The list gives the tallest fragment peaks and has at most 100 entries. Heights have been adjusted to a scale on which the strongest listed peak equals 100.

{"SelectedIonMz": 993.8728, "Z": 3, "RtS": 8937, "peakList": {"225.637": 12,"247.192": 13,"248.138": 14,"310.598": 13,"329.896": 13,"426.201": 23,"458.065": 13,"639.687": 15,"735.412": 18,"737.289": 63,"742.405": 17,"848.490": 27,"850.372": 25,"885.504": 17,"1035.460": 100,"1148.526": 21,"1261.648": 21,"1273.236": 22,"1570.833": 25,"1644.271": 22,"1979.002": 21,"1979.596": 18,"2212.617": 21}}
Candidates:
  IEAFTPLLVPAQEPVILLGQIGC(+57.02)DSNGK (about even)
Fragment assignments: 426.201 internal-PAQE, 737.289 y7, 850.372 y8, 885.504 b8, 1035.460 y10, 1148.526 y11, 1570.833 y15, 1979.002 y19-NH3

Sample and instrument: Biological source: Mus musculus. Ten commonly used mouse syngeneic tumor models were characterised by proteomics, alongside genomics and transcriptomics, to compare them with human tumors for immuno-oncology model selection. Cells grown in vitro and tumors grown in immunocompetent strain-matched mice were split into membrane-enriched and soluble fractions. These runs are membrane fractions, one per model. Experimental condition: strain: MC38; tumor type: colorectal cancer; extract: membrane-enriched fraction. For digestion, trypsin was used. How were the spectra acquired? On Q Exactive, using HCD.